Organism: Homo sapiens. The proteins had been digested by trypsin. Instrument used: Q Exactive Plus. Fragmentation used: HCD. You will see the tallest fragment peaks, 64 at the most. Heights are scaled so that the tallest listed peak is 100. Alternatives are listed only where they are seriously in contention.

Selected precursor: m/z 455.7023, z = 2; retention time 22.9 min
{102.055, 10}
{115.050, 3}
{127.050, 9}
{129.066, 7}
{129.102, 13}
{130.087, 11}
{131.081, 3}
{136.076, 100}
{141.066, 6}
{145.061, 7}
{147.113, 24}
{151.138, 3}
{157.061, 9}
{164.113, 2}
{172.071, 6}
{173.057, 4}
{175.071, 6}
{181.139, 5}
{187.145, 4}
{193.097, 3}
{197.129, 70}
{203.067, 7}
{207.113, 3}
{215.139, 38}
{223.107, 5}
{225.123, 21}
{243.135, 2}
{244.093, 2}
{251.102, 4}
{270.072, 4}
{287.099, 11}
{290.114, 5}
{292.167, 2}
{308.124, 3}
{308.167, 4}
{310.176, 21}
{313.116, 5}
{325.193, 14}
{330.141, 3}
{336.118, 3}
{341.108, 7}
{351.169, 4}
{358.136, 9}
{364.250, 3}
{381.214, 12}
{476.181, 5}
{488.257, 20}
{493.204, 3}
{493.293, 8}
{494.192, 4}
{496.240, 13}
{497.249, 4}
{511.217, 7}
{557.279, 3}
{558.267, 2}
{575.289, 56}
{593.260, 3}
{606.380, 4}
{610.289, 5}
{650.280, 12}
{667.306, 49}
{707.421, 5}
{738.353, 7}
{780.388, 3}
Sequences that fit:
#1 DGYSYGSR[+6.0201] - 99%
Formula: C32[13C]6H53N11O15
Monoisotopic mass: 909.3924 Da
Precursor mass error: -2.6 ppm
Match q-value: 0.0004
Protein match: Serine/arginine-rich splicing factor 6 (SRSF6, Q13247)
Residues: 78-85
Precursor neutral mass: 909.390 Da
Fragment matches: 136.076: immonium Y; 145.061: a2; 164.113: y1-NH3; 173.057: b2; 181.139: y1; 308.124: a3; 308.167: y3-NH3; 325.193: y3; 336.118: b3; 488.257: y4; 557.279: y5-H2O; 558.267: y5-NH3; 575.289: y5; 738.353: y6